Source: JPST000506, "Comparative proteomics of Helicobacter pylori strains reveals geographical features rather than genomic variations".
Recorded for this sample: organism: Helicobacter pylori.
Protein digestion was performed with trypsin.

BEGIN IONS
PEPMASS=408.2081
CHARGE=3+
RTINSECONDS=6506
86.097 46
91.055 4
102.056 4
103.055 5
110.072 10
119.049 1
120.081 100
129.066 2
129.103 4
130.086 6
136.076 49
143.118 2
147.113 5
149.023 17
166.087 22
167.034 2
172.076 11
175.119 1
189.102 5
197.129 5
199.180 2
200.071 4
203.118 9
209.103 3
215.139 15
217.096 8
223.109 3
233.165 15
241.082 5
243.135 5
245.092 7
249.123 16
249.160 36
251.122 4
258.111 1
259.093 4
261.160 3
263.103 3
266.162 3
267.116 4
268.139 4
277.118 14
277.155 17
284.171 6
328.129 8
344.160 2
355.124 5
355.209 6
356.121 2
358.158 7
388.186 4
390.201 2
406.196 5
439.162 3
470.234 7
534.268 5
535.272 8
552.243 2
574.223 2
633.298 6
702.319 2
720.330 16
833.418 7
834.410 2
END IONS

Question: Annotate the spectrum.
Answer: 86.097: Imm-L/I; 102.056: Imm-E; 110.072: Imm-H; 120.081: Imm-F; 129.103: y1-18; 130.086: y1-17; 136.076: Imm-Y; 147.113: y1; 209.103: internal-AH; 215.139: internal-EI-28; 233.165: a2; 243.135: internal-EI; 249.123: internal-FE-28; 261.160: b2; 266.162: y2-18; 277.118: internal-FE; 284.171: y2; 355.209: y3; 390.201: b3; 470.234: y4; 633.298: y5; 702.319: y6-18; 720.330: y6; 833.418: y7

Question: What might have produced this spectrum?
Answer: LFEISYDAHK 99%

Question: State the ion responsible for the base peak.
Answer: The peak at m/z 120.081 is Imm-F: the immonium ion of phenylalanine.

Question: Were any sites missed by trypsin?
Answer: None.